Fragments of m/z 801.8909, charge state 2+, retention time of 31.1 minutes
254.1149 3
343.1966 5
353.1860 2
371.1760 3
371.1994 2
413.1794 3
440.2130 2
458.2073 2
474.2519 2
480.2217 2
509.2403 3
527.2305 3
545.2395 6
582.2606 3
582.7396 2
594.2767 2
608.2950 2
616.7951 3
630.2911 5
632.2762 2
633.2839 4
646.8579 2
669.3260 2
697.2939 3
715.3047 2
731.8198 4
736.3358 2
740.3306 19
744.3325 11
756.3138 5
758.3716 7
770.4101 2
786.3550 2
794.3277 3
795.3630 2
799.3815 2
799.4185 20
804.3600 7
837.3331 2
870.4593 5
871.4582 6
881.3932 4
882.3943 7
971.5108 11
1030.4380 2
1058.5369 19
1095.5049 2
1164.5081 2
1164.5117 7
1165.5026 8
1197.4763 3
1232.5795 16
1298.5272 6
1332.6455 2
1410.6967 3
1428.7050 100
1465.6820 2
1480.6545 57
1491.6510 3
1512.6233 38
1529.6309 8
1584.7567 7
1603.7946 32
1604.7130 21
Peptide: SSPVC[Propionamide]STAPVETEPK
Chance of being right: 0.99
Formula: C67H111N17O26S | Share of listed intensity explained: 42% | Backbone bonds with an ion: 8 of 14
Matched peaks:
254.1149 3 b3-H2O
343.1966 5 unassigned
353.1860 2 b4-H2O
371.1760 3 PVC[Propionamide] internal
371.1994 2 unassigned
413.1794 3 unassigned
440.2130 2 unassigned
458.2073 2 SPVC[Propionamide] internal
474.2519 2 y4
480.2217 2 unassigned
509.2403 3 unassigned
527.2305 3 b5-H2O
545.2395 6 b5
582.2606 3 unassigned
582.7396 2 unassigned
594.2767 2 unassigned
608.2950 2 unassigned
616.7951 3 y11++
630.2911 5 PVC[Propionamide]STA internal
632.2762 2 b6
633.2839 4 unassigned
646.8579 2 unassigned
669.3260 2 unassigned
697.2939 3 unassigned
715.3047 2 b7-H2O
731.8198 4 unassigned
736.3358 2 unassigned
740.3306 19 unassigned
744.3325 11 unassigned
756.3138 5 unassigned
758.3716 7 y14++
770.4101 2 unassigned
786.3550 2 b8-H2O
794.3277 3 unassigned
795.3630 2 unassigned
799.3815 2 unassigned
799.4185 20 y7
804.3600 7 b8
837.3331 2 unassigned
870.4593 5 y8
871.4582 6 unassigned
881.3932 4 unassigned
882.3943 7 unassigned
971.5108 11 y9
1030.4380 2 unassigned
1058.5369 19 y10
1095.5049 2 unassigned
1164.5081 2 unassigned
1164.5117 7 unassigned
1165.5026 8 unassigned
1197.4763 3 unassigned
1232.5795 16 y11
1298.5272 6 unassigned
1332.6455 2 unassigned
1410.6967 3 y13-H2O
1428.7050 100 y13
1465.6820 2 unassigned
1480.6545 57 unassigned
1491.6510 3 unassigned
1512.6233 38 unassigned
1529.6309 8 unassigned
1584.7567 7 unassigned
1603.7946 32 unassigned
1604.7130 21 unassigned

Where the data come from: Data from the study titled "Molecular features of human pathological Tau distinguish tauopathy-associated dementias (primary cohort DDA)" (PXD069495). The sample under study is from Homo sapiens. Peptides were produced with trypsin as the protease. The data come from timsTOF Pro.